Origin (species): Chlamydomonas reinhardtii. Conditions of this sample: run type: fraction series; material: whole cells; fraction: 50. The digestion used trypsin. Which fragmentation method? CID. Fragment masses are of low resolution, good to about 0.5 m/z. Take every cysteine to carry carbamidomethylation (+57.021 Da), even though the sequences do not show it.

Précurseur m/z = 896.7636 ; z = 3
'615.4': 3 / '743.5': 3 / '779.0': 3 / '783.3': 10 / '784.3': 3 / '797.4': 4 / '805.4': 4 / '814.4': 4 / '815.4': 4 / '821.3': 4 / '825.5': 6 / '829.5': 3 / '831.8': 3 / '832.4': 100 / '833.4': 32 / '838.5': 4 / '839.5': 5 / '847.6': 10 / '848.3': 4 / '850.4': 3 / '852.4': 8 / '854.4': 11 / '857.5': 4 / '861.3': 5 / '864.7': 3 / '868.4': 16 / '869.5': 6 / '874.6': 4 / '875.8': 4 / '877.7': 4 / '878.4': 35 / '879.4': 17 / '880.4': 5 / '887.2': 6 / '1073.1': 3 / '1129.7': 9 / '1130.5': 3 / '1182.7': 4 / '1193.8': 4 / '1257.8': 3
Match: RPEVQQQM(+15.99)AAMQAAM(+15.99)QNQALQQR, 0.45; alternatively RPEVQQQMAAM(+15.99)QAAM(+15.99)QNQALQQR, 0.30; alternatively RPEVQQQM(+15.99)AAM(+15.99)QAAMQNQALQQR, 0.10
Protein match: Uncharacterized protein (CHLRE_17g702200v5, A0A2K3CP02); Protein positions: 69-91; Protein's organism: Chlamydomonas reinhardtii; Observed mass: 2687.269 Da
Labelled peaks for the leading candidate: 1129.7 -> b20^2+, 852.4 -> b15^2+, 839.5 -> y7-18, 1193.8 -> b21^2+, 857.5 -> y7, 779.0 -> b14^2+, 1073.1 -> b19^2+, 615.4 -> y5